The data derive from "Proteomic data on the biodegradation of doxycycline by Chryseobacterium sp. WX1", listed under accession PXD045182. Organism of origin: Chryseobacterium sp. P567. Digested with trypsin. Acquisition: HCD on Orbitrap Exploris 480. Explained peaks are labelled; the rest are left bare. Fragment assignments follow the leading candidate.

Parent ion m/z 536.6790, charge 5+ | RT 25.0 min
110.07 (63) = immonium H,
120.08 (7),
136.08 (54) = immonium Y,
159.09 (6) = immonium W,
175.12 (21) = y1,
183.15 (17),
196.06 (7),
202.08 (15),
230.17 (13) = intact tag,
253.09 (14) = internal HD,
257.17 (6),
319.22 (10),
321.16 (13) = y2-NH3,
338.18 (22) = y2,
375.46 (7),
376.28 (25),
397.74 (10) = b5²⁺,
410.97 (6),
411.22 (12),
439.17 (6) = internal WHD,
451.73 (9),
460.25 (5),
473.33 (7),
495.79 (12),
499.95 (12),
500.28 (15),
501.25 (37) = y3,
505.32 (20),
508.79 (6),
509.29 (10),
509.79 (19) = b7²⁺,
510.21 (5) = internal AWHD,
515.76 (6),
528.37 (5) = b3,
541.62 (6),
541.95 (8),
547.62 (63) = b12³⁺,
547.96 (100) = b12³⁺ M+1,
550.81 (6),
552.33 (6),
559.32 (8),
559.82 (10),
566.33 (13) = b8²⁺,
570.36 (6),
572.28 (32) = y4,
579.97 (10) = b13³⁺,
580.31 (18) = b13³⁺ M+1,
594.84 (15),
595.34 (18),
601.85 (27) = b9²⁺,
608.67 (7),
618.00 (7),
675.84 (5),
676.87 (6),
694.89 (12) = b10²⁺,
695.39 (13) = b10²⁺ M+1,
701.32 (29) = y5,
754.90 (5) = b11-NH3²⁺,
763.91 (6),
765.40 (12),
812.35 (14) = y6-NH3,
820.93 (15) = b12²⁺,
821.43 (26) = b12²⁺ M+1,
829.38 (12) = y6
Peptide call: LGK(tmt)HESHLAWHDPLQEAYYR, probability 99%
Molecular formula: C120[13C]4H180N33[15N]O33 | Intensity explained: 67% | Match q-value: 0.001 | Protein match: OmpA family protein (EU348_05915, A0A411DK75) | Position in protein: 276-295 | Residues whose order the peaks leave open: L1-K3, H4-E5, S6-H7, H11-D12